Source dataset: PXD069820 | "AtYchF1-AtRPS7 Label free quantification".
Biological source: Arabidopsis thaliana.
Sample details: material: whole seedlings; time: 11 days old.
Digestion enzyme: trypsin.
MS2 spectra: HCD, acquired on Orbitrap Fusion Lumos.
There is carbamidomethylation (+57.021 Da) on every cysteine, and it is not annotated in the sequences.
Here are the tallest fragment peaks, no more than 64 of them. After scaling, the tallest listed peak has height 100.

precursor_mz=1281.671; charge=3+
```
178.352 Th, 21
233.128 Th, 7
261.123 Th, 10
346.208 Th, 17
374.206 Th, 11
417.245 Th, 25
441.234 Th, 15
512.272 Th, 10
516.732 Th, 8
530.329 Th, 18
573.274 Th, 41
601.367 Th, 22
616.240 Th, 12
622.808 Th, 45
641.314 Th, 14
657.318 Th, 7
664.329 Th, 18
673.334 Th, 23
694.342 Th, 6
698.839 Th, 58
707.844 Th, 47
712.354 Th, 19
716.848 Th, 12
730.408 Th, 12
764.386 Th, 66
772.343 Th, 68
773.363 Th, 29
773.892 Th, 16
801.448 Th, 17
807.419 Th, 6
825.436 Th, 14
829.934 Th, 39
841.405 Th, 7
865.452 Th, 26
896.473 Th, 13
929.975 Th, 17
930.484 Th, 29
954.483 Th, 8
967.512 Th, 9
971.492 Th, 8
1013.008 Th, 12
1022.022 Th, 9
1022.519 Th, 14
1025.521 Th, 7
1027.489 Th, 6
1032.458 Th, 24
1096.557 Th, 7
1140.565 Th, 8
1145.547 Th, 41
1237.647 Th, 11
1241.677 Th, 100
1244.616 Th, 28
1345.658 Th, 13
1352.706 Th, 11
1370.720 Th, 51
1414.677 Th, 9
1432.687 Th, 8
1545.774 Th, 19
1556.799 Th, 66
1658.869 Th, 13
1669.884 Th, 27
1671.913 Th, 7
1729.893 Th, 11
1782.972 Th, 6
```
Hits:
1. RPASNMDPYIVTSLLAETTLLWEPTLEAEALAAQK 99%
Elemental formula: C172H276N42O55S
Intensity explained: 81%
Bond coverage: 23 of 34
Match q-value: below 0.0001
Observed mass: 3841.991 Da
Stretches of unproven order: R1-M6, P8-Y9, P24-L26, A33-K35
Annotated peaks:
ion	m/z
internal PY-CO	233.128
internal PY	261.123
y3	346.208
internal PYI	374.206
y4	417.245
internal EPTL	441.234
internal PTLEA	512.272
b9²⁺	516.732
y5	530.329
b10²⁺	573.274
y6	601.367
internal PASNMD	616.240
b11²⁺	622.808
internal PTLEAE	641.314
b6	657.318
b12-H2O²⁺	664.329
b12²⁺	673.334
b13-H2O²⁺	707.844
b13²⁺	716.848
y7	730.408
b14-H2O²⁺	764.386
b7	772.343
y8	801.448
b15²⁺	829.934
b16²⁺	865.452
b17²⁺	929.975
y9	930.484
b18-H2O²⁺	971.492
b19-H2O²⁺	1022.022
b19-H2O²⁺ M+1	1022.519
b9	1032.458
b10	1145.547
y12	1241.677
b11	1244.616
b12	1345.658
y13-H2O	1352.706
y13	1370.720
b13-H2O	1414.677
b13	1432.687
b14	1545.774
y14	1556.799
b15	1658.869
y15	1669.884
b16	1729.893
y16	1782.972